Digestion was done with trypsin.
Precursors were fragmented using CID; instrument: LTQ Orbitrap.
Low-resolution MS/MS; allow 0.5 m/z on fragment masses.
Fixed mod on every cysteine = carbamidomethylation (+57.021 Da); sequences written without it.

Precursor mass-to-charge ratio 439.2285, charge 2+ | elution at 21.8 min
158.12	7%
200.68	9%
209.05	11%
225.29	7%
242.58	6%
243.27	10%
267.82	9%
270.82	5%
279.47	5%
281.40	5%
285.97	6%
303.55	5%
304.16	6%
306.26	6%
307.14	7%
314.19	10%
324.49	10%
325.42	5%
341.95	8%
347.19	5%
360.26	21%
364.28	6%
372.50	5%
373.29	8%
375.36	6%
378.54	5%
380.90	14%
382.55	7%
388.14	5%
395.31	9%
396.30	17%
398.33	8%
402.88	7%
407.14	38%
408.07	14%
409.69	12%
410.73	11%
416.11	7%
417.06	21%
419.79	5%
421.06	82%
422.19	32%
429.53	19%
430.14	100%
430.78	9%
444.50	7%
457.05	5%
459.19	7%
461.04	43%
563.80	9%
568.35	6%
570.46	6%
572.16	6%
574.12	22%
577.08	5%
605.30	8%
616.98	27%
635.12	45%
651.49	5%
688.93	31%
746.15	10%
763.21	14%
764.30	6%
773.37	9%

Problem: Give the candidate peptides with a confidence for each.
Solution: NKAM[+15.9949]LDGL - 99%

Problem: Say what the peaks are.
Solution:
y(4) 417.06
y(6) 635.12
y(7) 763.21
b(4) 461.04
b(5) 574.12
b(7) 746.15
prec-H2O++ 430.14
y(7) isotope 764.30

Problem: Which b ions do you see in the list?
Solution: b4, b5 and b7.

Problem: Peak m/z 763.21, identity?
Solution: It is y(7) at m/z 763.21: the last 7 residues (KAMLDGL), charge 1+.

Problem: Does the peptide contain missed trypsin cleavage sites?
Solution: Missed cleavage count: 1; located after K2.